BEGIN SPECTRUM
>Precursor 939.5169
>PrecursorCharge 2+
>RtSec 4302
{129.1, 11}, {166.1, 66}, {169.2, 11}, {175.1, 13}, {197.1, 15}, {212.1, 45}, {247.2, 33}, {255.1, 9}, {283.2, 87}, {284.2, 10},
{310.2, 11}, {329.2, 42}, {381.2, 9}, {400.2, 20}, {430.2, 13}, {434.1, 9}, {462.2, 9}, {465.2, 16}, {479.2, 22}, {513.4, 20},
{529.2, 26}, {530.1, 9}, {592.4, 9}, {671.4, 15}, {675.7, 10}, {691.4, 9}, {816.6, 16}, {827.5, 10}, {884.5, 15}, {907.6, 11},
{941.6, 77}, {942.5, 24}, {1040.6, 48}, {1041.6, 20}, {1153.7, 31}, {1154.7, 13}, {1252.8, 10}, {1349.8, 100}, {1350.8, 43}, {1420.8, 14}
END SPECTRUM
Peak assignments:
y1 +R: 175.1
y3 +PG: 329.2
y4 +A: 400.2
y5 +L: 513.4
y7 +SA: 671.4
y9 +GV: 827.5
y10 +G: 884.5
y11 +G: 941.6
y12 +V: 1040.6
y13 +I: 1153.7
y14 +V: 1252.8
y15 +P: 1349.8
y15++: 675.7
y16 +A: 1420.8
y18++ +PN: 816.6
b2 +VM(+15.99): 247.2
b5 +PNA: 529.2
y11-H2O++: 462.2
a4: 430.2
b5 M+1: 530.1
y11 M+1: 942.5
y12 M+1: 1041.6
y13 M+1: 1154.7
y15 M+1: 1350.8
ID: VM(+15.99)PNAPVIVGGGVSALAPGR
Assignment confidence: 99%
Runners-up: none close
Molecular formula: C82H140N24O24S | Mass error: -0.0 ppm | Intensity explained: 64% | Bond coverage: 14 of 19 | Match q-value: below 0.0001 | Precursor neutral mass: 1877.019 Da | Order not shown by the fragments: V1-M2, P3-N4, G12-V13, S14-A15, P18-G19

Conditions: In terms of species, the sample is from Mycolicibacterium smegmatis. The sample: material: whole cells; medium: Middlebrook 7H9; time: mid-exponential phase (OD600 0.8); genotype: wild type. enzyme=trypsin. Spectrometer: Orbitrap Fusion. The fragment scans are low resolution (about ±0.5 m/z).